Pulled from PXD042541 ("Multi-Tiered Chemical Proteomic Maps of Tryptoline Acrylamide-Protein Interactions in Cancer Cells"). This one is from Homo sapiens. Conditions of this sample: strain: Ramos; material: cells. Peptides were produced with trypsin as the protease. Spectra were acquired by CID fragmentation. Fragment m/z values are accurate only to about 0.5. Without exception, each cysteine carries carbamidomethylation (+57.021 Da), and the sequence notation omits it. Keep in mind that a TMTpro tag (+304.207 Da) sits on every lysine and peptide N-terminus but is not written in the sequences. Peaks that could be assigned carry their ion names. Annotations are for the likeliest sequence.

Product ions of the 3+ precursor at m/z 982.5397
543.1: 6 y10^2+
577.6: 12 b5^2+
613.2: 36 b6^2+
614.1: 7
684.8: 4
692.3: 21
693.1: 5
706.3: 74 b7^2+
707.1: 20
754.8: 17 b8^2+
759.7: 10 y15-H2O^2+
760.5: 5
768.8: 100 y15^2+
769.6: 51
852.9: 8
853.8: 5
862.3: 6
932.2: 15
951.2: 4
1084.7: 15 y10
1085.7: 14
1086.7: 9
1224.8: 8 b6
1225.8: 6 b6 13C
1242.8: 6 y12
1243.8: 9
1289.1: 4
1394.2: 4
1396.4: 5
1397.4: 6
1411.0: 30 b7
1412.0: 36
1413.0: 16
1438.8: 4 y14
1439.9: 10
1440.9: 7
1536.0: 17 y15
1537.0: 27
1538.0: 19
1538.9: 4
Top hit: KISSEAWPPVGTPPSSESEPVR [high, 90%]
Modifications: only the fixed ones
Calculated monoisotopic mass: 2944.5791 Da
Error: +6.2 ppm
Matched intensity: 52%
Bonds covered: 6 of 21
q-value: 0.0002
Source protein: Hematopoietic lineage cell-specific protein (HCLS1, P14317)
Protein's organism: Homo sapiens
Neutral mass: 2944.597 Da
Stretches of unproven order: K1-E5, P9-V10, G11-T12, P13-R22